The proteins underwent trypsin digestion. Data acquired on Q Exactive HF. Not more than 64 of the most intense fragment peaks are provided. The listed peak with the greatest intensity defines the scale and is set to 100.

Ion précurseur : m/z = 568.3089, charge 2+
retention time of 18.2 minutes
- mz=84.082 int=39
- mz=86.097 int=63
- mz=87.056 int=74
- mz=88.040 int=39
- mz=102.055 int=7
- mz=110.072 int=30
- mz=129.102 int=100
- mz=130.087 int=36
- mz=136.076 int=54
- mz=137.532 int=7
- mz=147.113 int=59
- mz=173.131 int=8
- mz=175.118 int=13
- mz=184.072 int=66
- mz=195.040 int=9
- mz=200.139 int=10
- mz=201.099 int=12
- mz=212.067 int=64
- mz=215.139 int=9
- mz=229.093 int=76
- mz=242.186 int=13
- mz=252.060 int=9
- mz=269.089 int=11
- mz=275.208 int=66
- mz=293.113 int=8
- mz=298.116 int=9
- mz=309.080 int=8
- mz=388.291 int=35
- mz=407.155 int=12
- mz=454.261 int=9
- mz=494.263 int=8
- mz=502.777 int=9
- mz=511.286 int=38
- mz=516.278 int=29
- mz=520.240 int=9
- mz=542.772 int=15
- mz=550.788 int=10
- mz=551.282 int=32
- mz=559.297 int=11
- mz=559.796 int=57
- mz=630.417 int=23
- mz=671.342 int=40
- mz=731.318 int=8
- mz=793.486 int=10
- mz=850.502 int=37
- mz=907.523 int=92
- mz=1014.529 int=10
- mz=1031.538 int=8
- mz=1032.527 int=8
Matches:
* NNGGYEIIKK	almost certain, 99%
Calculated monoisotopic mass: 1134.6033 Da
Precursor error: -0.1 ppm
Matched intensity: 71%
Bonds covered: 8 of 9
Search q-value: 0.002
Precursor neutral mass: 1134.603 Da
Order not shown by the fragments: E6-I7
Matched peaks: y1 = 147.11, y2 = 275.21, y3 = 388.29, y5 = 630.42, y6 = 793.49, y7 = 850.50, y8 = 907.52, y8^2 = 454.26, y9^2 = 511.29, b2 = 229.09, y1-H2O = 129.10, y1-NH3 = 130.09, y9-NH3^2 = 502.78, b2-NH3 = 212.07, b3-NH3 = 269.09, a1 = 87.06, a2 = 201.10, precursor-NH3^2 = 559.80, int. IK = 242.19, int. YE = 293.11, int. GGYE = 407.16, immonium K-NH3 = 84.08, immonium L/I = 86.10, immonium E = 102.06, immonium Y = 136.08